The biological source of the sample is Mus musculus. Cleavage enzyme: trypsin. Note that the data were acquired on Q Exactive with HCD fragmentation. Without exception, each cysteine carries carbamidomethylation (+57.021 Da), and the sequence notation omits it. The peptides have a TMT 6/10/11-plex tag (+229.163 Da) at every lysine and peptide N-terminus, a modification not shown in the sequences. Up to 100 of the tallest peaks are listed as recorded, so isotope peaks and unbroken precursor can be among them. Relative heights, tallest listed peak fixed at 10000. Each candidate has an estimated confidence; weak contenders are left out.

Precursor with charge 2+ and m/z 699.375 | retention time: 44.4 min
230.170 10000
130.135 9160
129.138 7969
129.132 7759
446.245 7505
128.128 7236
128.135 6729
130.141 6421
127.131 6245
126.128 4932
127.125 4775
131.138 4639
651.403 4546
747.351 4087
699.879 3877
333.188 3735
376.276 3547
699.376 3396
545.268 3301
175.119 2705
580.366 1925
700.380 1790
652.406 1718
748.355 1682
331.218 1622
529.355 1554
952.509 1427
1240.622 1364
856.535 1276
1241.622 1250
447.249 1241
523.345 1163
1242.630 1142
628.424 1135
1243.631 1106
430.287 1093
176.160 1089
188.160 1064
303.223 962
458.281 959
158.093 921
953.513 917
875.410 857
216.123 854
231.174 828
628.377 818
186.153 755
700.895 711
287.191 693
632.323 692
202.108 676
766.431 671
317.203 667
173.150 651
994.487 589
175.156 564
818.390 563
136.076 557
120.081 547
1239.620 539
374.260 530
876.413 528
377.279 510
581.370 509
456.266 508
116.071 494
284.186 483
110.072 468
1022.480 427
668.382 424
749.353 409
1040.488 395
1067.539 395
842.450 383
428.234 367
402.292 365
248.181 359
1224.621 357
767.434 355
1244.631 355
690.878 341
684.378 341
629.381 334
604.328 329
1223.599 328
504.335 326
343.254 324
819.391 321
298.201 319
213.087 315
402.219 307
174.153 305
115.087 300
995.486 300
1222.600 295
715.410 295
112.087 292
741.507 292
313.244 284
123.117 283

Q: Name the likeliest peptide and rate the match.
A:
  TDWDAGFK 99%

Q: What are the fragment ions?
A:
imm. F: 120.08
reporter: 126.13
reporter: 127.13
reporter: 127.13
reporter: 128.13
reporter: 128.14
reporter: 129.13
reporter: 129.14
reporter: 130.14
reporter: 130.14
reporter: 131.14
cleaved tag: 230.17
cleaved tag isotope: 231.17
a1: 303.22
b1: 331.22
y1: 376.28
y1 isotope: 377.28
b2-H2O: 428.23
b2: 446.25
b2 isotope: 447.25
y2: 523.35
y3: 580.37
y3 isotope: 581.37
a3: 604.33
b3: 632.32
y4: 651.40
y4 isotope: 652.41
parent^2+: 699.38
parent^2+ isotope: 699.88
parent^2+ 2nd isotope: 700.38
b4: 747.35
b4 isotope: 748.36
b4 2nd isotope: 749.35
y5: 766.43
y5 isotope: 767.43
b5: 818.39
b5 isotope: 819.39
b6: 875.41
b6 isotope: 876.41
y6: 952.51
y6 isotope: 953.51
a7: 994.49
a7 isotope: 995.49
b7: 1022.48
y7: 1067.54

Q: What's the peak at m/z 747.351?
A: The ion b4 accounts for m/z 747.351: the first 4 residues (TDWD), charge 1+.

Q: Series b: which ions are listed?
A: b1, b2, b3, b4, b5, b6 and b7.

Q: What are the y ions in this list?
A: y1, y2, y3, y4, y5, y6 and y7.

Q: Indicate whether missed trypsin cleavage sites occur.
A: No, none.